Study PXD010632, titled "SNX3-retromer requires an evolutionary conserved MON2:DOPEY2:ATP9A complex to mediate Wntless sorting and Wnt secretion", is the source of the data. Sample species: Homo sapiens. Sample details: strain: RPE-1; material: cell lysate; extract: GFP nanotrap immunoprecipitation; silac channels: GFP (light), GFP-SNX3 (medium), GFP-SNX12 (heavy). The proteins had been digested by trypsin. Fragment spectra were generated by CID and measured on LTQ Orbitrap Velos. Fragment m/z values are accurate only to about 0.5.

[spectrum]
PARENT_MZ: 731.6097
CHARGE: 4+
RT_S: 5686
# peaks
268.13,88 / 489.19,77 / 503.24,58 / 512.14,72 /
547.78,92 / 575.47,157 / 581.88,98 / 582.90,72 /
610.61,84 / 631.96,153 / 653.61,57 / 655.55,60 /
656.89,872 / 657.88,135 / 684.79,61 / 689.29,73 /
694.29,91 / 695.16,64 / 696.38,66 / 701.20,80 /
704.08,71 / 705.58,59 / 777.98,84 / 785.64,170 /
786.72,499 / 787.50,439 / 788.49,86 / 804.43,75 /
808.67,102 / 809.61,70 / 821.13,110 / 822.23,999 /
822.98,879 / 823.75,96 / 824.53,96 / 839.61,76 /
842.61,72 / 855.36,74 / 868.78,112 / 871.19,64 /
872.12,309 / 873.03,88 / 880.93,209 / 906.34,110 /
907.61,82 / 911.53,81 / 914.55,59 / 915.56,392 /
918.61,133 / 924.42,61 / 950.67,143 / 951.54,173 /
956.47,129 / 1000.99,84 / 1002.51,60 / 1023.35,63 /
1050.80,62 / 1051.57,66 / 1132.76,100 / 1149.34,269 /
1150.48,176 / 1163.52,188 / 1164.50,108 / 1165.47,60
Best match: VALSEC[+57.0215]YTVASVAEMPQNYR[+10.0083]PHPQR[+10.0083], probability 0.99
PTMs: carbamidomethylation on C6, a heavy SILAC label on R20 and a heavy SILAC label on R25
Molecular formula: C113[13C]12H195N29[15N]8O39S2
Intensity explained: 46%
Cleavages seen: 10 of 24
Protein's organism: Homo sapiens
Order not shown by the fragments: V1-L3, S4-C6, E14-M15, P16-R25
Identified fragments:
- 581.88: y14^3+
- 631.96: b12-H2O^2+
- 656.89: y10^2+
- 701.20: y18^3+
- 777.98: y12-H2O^2+
- 786.72: y12^2+
- 822.23: y13^2+
- 872.12: y14^2+
- 880.93: y22^3+
- 906.34: b8-H2O or y15-H2O^2+
- 915.56: y15^2+
- 924.42: b8
- 956.47: y7-NH3
- 1000.99: y17^2+
- 1023.35: b9
- 1132.76: y19^2+
- 1163.52: b11-H2O
- 1164.50: b11-H2O 13C